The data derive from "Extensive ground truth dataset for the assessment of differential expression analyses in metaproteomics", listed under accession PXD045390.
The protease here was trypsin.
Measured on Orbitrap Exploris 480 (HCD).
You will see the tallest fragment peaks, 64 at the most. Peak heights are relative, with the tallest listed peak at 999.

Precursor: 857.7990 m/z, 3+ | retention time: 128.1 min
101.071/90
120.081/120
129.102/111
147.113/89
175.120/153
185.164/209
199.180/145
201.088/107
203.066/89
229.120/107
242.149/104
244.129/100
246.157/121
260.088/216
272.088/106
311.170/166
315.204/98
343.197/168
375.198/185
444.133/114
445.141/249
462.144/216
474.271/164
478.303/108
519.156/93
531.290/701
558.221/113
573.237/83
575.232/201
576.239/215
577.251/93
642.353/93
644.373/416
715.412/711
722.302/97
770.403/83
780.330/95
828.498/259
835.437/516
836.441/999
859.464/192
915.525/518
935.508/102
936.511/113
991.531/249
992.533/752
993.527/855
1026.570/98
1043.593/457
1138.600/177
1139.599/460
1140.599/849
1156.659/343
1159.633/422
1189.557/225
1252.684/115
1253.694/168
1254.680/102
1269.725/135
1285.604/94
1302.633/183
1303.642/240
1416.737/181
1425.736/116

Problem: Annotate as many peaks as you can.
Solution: 175.120 [y1] | 246.157 [y2] | 375.198 [y3] | 474.271 [y4] | 531.290 [y5] | 644.373 [y6] | 715.412 [y7] | 828.498 [y8] | 915.525 [y9] | 1043.593 [y10] | 1156.659 [y11] | 244.129 [b3] | 343.197 [b4] | 642.353 [b7] | 770.403 [b9] | 1189.557 [b13] | 1302.633 [b14] | 229.120 [y4-NH3²⁺] | 1026.570 [y10-NH3] | 992.533 [y20-NH3²⁺] | 315.204 [a4] | 242.149 [internal-ALG] | 101.071 [Imm-Q] | 1303.642 [b14 isotope]

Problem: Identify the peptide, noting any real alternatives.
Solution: SVGVLDAGATSC[Carbamidomethyl]ALILQSLALGVEAR - almost certain
Probable co-eluting peptide: DSSGDLFGVPMEAFLK (2+, m/z 856.91): 147.113 [y1] | 203.066 [b2] | 478.303 [y4] | 575.232 [b6] | 722.302 [b7] | 835.437 [y7] | 991.531 [y9] | 1138.600 [y10]